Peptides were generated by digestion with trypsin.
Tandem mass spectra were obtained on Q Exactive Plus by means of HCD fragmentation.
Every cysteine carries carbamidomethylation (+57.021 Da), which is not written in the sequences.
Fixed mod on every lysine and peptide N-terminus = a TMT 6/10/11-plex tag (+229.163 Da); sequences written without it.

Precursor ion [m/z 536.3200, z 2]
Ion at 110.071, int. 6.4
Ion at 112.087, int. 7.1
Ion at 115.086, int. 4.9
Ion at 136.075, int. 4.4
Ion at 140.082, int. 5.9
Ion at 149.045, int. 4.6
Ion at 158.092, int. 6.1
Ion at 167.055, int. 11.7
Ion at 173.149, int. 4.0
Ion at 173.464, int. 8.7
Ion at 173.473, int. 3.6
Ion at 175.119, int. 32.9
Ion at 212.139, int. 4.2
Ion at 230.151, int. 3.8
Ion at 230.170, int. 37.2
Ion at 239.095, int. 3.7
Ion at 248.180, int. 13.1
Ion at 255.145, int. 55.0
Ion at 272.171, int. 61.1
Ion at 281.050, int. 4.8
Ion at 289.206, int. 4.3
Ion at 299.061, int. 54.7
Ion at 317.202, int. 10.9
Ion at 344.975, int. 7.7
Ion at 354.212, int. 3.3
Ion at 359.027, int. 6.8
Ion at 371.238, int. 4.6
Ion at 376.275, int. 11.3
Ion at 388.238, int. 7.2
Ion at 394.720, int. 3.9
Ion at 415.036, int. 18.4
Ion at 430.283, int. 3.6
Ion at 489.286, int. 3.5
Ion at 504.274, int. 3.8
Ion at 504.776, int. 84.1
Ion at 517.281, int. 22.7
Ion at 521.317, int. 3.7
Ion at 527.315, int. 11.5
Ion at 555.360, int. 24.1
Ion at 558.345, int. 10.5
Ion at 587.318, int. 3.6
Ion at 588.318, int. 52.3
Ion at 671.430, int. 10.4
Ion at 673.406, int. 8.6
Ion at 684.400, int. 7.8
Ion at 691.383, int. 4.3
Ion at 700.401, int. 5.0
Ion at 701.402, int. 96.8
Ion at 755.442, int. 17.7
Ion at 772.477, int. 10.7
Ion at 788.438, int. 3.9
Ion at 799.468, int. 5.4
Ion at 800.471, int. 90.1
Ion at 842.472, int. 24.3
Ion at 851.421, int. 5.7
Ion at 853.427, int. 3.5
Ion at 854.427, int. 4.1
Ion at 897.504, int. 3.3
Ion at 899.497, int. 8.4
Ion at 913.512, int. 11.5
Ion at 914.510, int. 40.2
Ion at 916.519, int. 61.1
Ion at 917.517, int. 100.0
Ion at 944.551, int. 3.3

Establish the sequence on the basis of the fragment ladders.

Precursor record: m/z 536.3200 | charge 2+ | neutral mass 1070.625 Da.

y series, read from the C-terminus, starting from water plus a proton (19.018):
y1 175.119: +156.101 = R
y2 272.171: +97.052 = P
y3 371.238: +99.067 = V
y5 555.360: +184.122 = a gap, perhaps A + L/I
y6 684.400: +129.040 = E
y7 755.442: +71.042 = A
Spacing between the final y ion and MH+: 316.19 = S with the terminal +229.16

The b series is read from the N-terminus and starts from a proton (1.007):
b1 317.202: +316.195 = S with the terminal +229.16
b2 388.238: +71.036 = A
b3 517.281: +129.043 = E
b4 588.318: +71.037 = A
b5 701.402: +113.084 = L/I
b6 800.471: +99.069 = V
What is left from the last b ion to MH+ less water: 253.15 = a gap, perhaps P + R

Matched peptide: SAEALVPR. Calculated mass: 1070.629 Da. The ladders do not distinguish L from I.

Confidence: 99%
Fragment assignments: 112.087 immonium R-NH3, 158.092 y1-NH3, 175.119 y1, 230.170 cleaved tag, 255.145 y2-NH3, 272.171 y2, 289.206 a1, 317.202 b1, 354.212 y3-NH3, 371.238 y3, 388.238 b2, 489.286 a3, 517.281 b3, 527.315 precursor-H2O++, 555.360 y5, 588.318 b4, 673.406 a5, 684.400 y6, 701.402 b5, 755.442 y7, 772.477 a6, 800.471 b6